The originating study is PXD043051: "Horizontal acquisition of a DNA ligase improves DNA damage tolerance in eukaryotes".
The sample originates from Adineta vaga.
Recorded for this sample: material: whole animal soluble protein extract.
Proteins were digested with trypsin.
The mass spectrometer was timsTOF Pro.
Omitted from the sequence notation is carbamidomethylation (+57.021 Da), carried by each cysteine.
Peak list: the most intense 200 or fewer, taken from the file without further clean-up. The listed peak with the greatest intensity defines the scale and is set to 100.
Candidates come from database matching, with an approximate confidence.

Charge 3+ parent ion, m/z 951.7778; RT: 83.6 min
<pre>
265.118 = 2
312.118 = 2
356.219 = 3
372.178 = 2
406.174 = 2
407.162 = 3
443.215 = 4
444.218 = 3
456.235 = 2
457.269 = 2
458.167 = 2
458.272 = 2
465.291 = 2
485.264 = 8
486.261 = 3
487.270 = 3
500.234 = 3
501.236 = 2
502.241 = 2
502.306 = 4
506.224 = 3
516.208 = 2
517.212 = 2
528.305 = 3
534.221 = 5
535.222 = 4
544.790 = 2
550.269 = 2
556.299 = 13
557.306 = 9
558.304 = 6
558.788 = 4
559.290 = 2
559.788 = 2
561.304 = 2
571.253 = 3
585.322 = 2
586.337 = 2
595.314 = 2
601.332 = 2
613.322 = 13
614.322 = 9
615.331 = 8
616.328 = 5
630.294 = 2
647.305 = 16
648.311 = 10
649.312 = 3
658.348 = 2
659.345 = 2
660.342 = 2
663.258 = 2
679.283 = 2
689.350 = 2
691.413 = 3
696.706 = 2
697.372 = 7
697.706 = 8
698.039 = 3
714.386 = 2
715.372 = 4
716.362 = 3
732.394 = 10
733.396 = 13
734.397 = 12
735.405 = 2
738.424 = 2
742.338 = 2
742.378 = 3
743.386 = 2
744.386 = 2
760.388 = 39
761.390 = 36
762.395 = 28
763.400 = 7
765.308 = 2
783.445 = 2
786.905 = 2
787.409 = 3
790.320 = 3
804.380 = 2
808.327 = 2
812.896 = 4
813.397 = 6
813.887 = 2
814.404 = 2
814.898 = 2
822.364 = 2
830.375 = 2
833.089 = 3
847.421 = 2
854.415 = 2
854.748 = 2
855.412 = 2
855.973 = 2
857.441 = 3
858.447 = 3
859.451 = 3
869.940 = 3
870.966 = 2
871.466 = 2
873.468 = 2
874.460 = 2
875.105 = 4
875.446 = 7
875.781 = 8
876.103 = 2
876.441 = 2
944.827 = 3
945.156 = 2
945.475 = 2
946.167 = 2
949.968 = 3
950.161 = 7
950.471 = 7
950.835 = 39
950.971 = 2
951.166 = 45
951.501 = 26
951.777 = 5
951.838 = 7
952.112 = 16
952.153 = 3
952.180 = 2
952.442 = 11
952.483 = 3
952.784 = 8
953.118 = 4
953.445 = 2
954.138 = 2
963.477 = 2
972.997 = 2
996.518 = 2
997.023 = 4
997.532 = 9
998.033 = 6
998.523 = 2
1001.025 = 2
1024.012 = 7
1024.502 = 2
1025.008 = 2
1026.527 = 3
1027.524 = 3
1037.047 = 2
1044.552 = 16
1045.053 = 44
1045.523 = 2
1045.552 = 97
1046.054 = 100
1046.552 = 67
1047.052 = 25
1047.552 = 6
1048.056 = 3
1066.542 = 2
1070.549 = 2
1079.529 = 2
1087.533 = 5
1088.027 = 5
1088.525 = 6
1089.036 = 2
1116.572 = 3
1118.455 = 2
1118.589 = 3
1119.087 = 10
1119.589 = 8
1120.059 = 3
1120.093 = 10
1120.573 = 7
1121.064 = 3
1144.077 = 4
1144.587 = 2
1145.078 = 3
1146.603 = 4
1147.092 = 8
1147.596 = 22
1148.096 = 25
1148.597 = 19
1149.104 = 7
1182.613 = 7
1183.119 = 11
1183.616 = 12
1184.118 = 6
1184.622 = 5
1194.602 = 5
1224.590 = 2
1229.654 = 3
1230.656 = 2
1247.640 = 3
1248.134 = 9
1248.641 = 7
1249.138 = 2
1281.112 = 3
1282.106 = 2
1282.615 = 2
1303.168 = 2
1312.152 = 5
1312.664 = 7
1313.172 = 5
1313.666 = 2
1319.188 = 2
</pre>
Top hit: EYNCLQFYYHQLGADVDTLNVYK
Reliability: 0.90
Formula: C130H185N31O40S
Calculated monoisotopic mass: 2852.3116 Da
Error: -0.0 ppm
Stretches of unproven order: E1-Y2, H10-L12, G13-A14, D15-K23
Ions assigned:
952.112 precursor+++ iso1
952.442 precursor+++ iso2
952.784 precursor+++ iso3
1088.525 y18++ iso2
1087.533 y18++
951.777 precursor+++
1194.602 y11
1088.027 y18++ iso1
1144.077 y19++
949.968 y16++
790.320 b6-H2O
1281.112 y21++
407.162 b3
787.409 y14++ iso1
854.748 y21+++ iso1
830.375 b12++
1118.455 b8
1144.587 y19++ iso1
765.308 b11-NH3++
786.905 y14++
854.415 y21+++
808.327 b6
1089.036 y18++ iso3
265.118 a2
1066.542 y9